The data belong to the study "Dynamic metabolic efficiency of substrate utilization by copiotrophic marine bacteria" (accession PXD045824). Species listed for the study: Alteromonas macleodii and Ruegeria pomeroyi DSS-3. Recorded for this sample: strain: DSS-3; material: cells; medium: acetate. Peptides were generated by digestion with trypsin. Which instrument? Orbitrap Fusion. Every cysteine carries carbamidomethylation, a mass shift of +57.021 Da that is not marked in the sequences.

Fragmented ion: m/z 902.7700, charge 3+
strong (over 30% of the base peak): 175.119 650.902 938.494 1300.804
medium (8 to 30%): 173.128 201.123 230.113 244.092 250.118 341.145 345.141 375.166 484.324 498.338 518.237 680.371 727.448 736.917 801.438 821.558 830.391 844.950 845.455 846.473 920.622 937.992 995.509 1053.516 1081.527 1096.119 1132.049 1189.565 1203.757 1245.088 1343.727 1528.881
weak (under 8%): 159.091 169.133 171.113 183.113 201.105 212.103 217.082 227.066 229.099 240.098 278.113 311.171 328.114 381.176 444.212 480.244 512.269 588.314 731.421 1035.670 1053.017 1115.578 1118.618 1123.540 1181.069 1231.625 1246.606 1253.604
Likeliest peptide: VTQDTGDDWSEIALSISTLRPMDR 0.99
Mods: none | Formula: C114H184N32O42S | Precursor mass error: -3.1 ppm | Share of listed intensity explained: 46% | Species: Ruegeria pomeroyi
What each peak is: Imm-W = 159.09 | a2 = 173.13 | y1 = 175.12 | b2-H2O = 183.11 | b2 = 201.12 | b3-H2O = 311.17 | int TQD = 345.14 | b4 = 444.21 | y4 = 518.24 | y10++ = 588.31 | y12++ = 680.37 | y13++ = 736.92 | y14++ = 801.44 | y15++ = 844.95 | y15++ 13C = 845.46 | y16++ = 937.99 | y16++ 13C = 938.49 | y17++ = 995.51 | y18++ = 1053.02 | y18++ 13C = 1053.52 | y19++ = 1081.53 | y20-NH3++ = 1123.54 | y20++ = 1132.05 | y21-NH3++ = 1181.07 | y21++ = 1189.57 | y22-NH3++ = 1245.09 | y22++ = 1253.60